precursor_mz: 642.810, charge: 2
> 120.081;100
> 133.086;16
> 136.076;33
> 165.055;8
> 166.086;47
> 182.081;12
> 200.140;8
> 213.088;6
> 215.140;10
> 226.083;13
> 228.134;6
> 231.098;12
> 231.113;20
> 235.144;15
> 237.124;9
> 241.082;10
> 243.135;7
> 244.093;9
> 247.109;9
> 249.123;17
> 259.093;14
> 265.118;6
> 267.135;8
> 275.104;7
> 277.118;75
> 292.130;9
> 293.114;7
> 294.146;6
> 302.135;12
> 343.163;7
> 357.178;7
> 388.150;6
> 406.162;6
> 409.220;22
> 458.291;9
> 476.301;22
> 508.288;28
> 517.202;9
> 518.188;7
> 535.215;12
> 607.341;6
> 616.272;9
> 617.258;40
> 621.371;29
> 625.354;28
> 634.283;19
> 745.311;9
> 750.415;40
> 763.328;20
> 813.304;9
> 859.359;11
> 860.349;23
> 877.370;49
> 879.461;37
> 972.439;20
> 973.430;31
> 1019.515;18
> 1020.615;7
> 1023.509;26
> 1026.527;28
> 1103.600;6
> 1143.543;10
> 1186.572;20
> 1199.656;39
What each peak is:
182.081 → y_1 +Y
409.220 → y_3 +RA
508.288 → y_4 +V
621.371 → y_5 +L
750.415 → y_6 +E
879.461 → y_7 +E
1026.527 → y_8 +F
259.093 → b_2 +EE
406.162 → b_3 +F
241.082 → b_2-H2O
388.150 → b_3-H2O
231.098 → a_2
120.081 → Imm-F
136.076 → Imm-Y
Call: EEFEELVRAY
How sure: confident, 99%
Molecular formula: C58H85N13O20; Calculated monoisotopic mass: 1283.6034 Da; Matched intensity: 32%; Taxon: Homo sapiens; Precursor neutral mass: 1283.605 Da; Residues whose order the peaks leave open: R8-A9
Probably co-isolated: QYENVENLEF, charge 2, m/z 642.79; its peaks: y_1 166.086, b_2 292.130, b_4 535.215, b_5 634.283, b_6 763.328, b_7 877.370

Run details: Sample organism: Homo sapiens. Enzyme field: none; sample not digested. MS instrument: Orbitrap Ascend.